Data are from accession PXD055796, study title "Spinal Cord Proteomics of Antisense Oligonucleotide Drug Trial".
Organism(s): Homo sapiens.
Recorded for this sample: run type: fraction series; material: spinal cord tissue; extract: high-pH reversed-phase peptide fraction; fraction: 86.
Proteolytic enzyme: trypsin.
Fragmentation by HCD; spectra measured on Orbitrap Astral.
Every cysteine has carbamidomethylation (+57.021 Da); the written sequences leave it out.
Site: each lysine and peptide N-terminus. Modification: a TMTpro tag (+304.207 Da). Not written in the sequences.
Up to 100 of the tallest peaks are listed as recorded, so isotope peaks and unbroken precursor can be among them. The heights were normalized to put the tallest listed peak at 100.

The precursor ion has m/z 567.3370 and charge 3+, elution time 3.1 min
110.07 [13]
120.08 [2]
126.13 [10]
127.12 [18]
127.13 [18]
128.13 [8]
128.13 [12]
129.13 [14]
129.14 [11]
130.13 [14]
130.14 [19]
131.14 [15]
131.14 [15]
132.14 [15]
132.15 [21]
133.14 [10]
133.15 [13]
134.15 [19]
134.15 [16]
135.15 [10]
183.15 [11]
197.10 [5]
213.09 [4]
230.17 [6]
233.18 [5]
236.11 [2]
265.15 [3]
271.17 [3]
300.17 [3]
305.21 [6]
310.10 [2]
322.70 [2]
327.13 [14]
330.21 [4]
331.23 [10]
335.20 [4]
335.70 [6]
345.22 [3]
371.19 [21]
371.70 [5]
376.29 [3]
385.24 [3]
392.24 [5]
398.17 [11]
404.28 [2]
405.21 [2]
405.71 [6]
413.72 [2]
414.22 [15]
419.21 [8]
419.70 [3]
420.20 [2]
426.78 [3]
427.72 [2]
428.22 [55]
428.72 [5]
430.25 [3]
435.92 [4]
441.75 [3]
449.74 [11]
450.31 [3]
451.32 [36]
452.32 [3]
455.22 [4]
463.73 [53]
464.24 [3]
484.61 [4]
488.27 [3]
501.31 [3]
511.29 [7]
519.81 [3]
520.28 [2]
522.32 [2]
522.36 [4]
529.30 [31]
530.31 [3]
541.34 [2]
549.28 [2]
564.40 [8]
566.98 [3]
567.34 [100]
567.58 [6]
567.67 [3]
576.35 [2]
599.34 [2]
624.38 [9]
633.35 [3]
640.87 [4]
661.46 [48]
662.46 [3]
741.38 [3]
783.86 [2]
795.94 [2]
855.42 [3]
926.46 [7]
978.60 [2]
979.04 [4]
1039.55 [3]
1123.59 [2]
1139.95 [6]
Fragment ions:
ion	m/z
H immonium	110.07
tag reporter	126.13
tag reporter	127.12
tag reporter	127.13
tag reporter	128.13
tag reporter	128.13
tag reporter	129.13
tag reporter	129.14
tag reporter	130.13
tag reporter	130.14
tag reporter	131.14
tag reporter	131.14
tag reporter	132.14
tag reporter	132.15
tag reporter	133.14
tag reporter	133.15
tag reporter	134.15
tag reporter	134.15
tag reporter	135.15
int. PD	213.09
b_2++	265.15
intact tag	305.21
int. PDN	327.13
y_3++	331.23
b_4++	371.19
b_4++ isotope	371.70
b_1+	392.24
int. PDNA	398.17
b_5-H2O++	419.21
b_5-NH3++	419.70
b_5-NH3++ isotope	420.20
b_5++	428.22
b_5++ isotope	428.72
y_1+	451.32
y_1+ isotope	452.32
b_6-NH3++	455.22
b_6++	463.73
b_6++ isotope	464.24
a_2+	501.31
b_2-H2O+	511.29
b_7++	520.28
b_2+	529.30
b_2+ isotope	530.31
y_2+	564.40
parent+++	567.34
parent+++ isotope	567.67
y_3+	661.46
y_3+ isotope	662.46
b_4+	741.38
b_5+	855.42
b_6+	926.46
b_7+	1039.55
Peptide: SHPDNAIPIK (0.99)
Formula: C64[13C]14H128N16[15N]4O21
Precursor error: -1.3 ppm
Bonds covered: 8 of 9
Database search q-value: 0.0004
Order not fixed by the main ion series: P3-D4